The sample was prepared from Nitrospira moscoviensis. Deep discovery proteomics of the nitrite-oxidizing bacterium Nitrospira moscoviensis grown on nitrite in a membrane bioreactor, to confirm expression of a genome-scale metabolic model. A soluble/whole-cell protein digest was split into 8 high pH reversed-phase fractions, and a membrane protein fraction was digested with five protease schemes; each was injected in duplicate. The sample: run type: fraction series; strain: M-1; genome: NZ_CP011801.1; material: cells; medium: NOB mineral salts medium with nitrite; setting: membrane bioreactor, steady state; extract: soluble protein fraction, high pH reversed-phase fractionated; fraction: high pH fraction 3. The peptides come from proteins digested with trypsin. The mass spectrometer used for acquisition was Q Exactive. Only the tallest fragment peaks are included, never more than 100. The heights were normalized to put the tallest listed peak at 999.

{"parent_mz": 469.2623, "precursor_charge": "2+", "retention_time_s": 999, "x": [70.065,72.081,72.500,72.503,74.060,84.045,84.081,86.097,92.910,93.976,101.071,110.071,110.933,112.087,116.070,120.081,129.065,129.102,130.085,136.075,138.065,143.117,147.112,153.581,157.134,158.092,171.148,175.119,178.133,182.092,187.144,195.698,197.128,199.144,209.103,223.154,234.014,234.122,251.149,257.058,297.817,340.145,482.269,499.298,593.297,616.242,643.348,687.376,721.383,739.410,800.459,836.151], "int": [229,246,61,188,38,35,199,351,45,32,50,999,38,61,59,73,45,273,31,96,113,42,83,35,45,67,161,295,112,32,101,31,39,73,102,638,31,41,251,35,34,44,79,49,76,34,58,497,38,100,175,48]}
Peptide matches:
1) HISTPLNR [0.95]
PTMs: none
Precursor error: -4.3 ppm
Explained intensity: 56%
Cleavages seen: 4 of 7
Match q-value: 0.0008
Observed mass: 936.510 Da
Peak assignments: 110.07 [immonium H], 223.15 [a2], 687.38 [y6], 86.10 [immonium L/I], 175.12 [y1], 251.15 [b2], 70.07 [immonium P], 800.46 [y7], 482.27 [y4-NH3], 158.09 [y1-NH3], 112.09 [immonium R-NH3], 499.30 [y4], 74.06 [immonium T]